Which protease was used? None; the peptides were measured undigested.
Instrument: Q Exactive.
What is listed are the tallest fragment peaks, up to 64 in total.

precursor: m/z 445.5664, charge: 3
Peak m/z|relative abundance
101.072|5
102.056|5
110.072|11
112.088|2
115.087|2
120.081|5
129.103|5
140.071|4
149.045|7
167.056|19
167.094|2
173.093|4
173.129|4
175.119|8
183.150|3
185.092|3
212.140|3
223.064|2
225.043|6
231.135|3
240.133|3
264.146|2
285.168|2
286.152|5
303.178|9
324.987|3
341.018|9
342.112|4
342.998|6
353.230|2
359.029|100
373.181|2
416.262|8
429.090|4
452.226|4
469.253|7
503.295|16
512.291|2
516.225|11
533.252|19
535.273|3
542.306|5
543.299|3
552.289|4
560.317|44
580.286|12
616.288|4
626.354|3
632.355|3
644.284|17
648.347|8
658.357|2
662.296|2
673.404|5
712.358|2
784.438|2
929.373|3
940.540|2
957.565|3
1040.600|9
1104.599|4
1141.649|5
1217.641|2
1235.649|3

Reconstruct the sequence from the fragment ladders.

Since the precursor at m/z 445.5664 has charge 3+, its neutral mass is 1333.677 Da.

Reading from the C-terminal end, the y series starts at water plus a proton (19.018):
y1 175.119: +156.101 = R
y2 303.178: +128.059 = Q
y3 416.262: +113.084 = L/I
y4 503.295: +87.033 = S
y5 560.317: +57.022 = G
y6 673.404: +113.087 = L/I
y8 957.565: +284.161 = a mass that would fit Q + R
y9 1104.599: +147.034 = M(+15.99)
Beyond the last y ion, up to the whole peptide (MH+): 230.09 = a mass that would fit E + T

What the steps support is {230.09}M(ox){284.161}LGSLQR; they leave the rest open. Read L as L or I.

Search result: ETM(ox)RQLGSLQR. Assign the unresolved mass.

Gap 230.09 -> ET (230.090)
Gap 284.161 -> RQ (284.160)
The peptide's calculated mass is 1333.677 Da.

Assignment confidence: 0.99
Fragment matches:
560.317: y(5)
533.252: int TM(ox)RQ
644.284: b(5)-H2O
503.295: y(4)
516.225: b(4)-H2O
303.178: y(2)
1040.600: y(9)-CH4SO
175.119: y(1)
416.262: y(3)
673.404: y(6)
102.056: a(1)
286.152: y(2)-NH3
542.306: y(5)-H2O
101.072: immonium Q
1141.649: y(10)-CH4SO
1104.599: y(9)
957.565: y(8)
940.540: y(8)-NH3
112.088: immonium R-NH3
784.438: y(7)-NH3
662.296: b(5)
285.168: y(2)-H2O